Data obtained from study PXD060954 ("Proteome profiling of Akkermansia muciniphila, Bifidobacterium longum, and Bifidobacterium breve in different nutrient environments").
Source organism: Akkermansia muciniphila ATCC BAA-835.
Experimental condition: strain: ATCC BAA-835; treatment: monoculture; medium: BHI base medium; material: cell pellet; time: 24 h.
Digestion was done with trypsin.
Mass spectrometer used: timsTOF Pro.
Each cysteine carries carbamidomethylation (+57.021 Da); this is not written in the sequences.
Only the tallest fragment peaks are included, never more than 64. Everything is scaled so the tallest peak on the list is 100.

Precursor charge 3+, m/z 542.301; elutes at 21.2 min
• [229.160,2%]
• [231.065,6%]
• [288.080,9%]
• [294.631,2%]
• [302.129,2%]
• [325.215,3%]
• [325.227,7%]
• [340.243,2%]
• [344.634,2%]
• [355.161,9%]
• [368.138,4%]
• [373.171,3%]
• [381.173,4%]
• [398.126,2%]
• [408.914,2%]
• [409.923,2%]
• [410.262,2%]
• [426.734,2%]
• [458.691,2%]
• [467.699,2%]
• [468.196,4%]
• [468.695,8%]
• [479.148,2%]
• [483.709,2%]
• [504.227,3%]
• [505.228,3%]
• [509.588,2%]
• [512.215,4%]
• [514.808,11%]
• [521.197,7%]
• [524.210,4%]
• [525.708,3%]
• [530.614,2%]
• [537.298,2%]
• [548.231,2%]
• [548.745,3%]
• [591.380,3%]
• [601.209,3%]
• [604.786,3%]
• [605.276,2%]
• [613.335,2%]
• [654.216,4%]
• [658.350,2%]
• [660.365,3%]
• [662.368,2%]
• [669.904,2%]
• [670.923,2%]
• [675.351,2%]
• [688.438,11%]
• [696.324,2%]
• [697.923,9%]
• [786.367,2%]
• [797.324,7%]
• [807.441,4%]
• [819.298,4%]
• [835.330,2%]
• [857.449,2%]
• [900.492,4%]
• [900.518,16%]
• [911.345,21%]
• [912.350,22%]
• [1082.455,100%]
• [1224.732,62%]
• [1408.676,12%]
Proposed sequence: DDGLPVKPDPALFLK
Reliability: very high
Modifications: none
Molecular formula: C76H121N17O22
Bonds covered: 7 of 14
From protein: HAD-superfamily hydrolase, subfamily IA, variant 3 (Amuc_1509, B2UL57)
Residues: 158-172
Protein's organism: Akkermansia muciniphila
Measured neutral mass: 1623.881 Da
Residues whose order the peaks leave open: P5-V6, P8-D9, A11-K15
Fragment matches:
• [229.160,2%] ?
• [231.065,6%] b2
• [288.080,9%] b3
• [294.631,2%] ?
• [302.129,2%] ?
• [325.215,3%] ?
• [325.227,7%] ?
• [340.243,2%] ?
• [344.634,2%] ?
• [355.161,9%] ?
• [368.138,4%] ?
• [373.171,3%] ?
• [381.173,4%] internal-PDPA
• [398.126,2%] ?
• [408.914,2%] ?
• [409.923,2%] ?
• [410.262,2%] ?
• [426.734,2%] ?
• [458.691,2%] ?
• [467.699,2%] ?
• [468.196,4%] ?
• [468.695,8%] ?
• [479.148,2%] ?
• [483.709,2%] ?
• [504.227,3%] ?
• [505.228,3%] ?
• [509.588,2%] ?
• [512.215,4%] ?
• [514.808,11%] y9^2
• [521.197,7%] ?
• [524.210,4%] ?
• [525.708,3%] ?
• [530.614,2%] ?
• [537.298,2%] internal-PVKPD
• [548.231,2%] ?
• [548.745,3%] ?
• [591.380,3%] y5
• [601.209,3%] ?
• [604.786,3%] ?
• [605.276,2%] ?
• [613.335,2%] ?
• [654.216,4%] ?
• [658.350,2%] ?
• [660.365,3%] ?
• [662.368,2%] ?
• [669.904,2%] ?
• [670.923,2%] ?
• [675.351,2%] ?
• [688.438,11%] y6
• [696.324,2%] ?
• [697.923,9%] y13^2
• [786.367,2%] ?
• [797.324,7%] ?
• [807.441,4%] ?
• [819.298,4%] ?
• [835.330,2%] ?
• [857.449,2%] ?
• [900.492,4%] ?
• [900.518,16%] y8
• [911.345,21%] ?
• [912.350,22%] ?
• [1082.455,100%] ?
• [1224.732,62%] y11
• [1408.676,12%] ?